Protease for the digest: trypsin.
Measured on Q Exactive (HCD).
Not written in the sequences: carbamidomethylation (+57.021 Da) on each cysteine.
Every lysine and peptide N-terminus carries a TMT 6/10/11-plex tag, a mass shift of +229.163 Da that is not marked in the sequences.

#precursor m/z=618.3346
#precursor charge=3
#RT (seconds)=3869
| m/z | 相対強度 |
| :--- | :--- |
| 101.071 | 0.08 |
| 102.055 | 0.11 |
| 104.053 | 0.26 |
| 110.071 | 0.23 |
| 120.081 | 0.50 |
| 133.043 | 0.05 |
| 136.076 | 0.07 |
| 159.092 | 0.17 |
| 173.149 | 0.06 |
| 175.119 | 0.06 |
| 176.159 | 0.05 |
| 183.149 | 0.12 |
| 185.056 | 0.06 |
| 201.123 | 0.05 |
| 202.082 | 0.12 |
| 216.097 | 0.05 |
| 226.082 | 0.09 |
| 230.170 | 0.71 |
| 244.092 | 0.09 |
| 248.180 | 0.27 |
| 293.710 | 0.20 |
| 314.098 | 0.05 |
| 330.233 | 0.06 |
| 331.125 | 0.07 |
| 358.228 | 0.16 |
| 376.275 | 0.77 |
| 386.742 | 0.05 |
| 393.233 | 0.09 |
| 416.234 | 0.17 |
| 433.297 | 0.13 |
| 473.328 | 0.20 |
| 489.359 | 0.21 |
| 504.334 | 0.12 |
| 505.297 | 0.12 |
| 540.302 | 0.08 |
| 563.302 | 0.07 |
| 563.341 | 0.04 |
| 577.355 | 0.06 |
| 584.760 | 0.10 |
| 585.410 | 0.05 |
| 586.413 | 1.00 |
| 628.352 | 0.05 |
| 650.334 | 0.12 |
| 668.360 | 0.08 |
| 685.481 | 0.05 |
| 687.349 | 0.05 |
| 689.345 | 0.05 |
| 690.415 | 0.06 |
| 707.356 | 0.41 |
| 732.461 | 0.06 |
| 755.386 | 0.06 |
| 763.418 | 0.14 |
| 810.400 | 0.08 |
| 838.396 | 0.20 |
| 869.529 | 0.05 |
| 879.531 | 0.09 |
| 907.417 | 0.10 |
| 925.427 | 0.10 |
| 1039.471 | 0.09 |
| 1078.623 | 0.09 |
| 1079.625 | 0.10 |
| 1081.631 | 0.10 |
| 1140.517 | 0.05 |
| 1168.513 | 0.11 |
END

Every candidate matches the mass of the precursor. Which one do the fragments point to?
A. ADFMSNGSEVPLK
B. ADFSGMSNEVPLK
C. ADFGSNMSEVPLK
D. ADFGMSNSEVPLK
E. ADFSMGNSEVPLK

B, sequence ADFSGMSNEVPLK. In terms of matched b and y ions, the counts are 9 for A, 13 for B, 10 for C, 10 for D and 11 for E.

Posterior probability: 0.99
Fragment assignments:
  586.41 y3
  376.28 y1
  230.17 tag ion
  120.08 immonium F
  707.36 b5
  104.05 immonium M
  489.36 y2
  293.71 y3²⁺
  838.40 b6
  416.23 b2
  650.33 b4
  202.08 SN internal
  102.06 immonium E
  1168.51 b9
  907.42 b7-H2O
  925.43 b7
  244.09 NE internal
  226.08 NE-H2O internal
  1039.47 b8
  810.40 a6
  563.30 b3
  331.13 SNE internal
  216.10 NE-CO internal
  689.35 b5-H2O
  1140.52 a9
  685.48 y4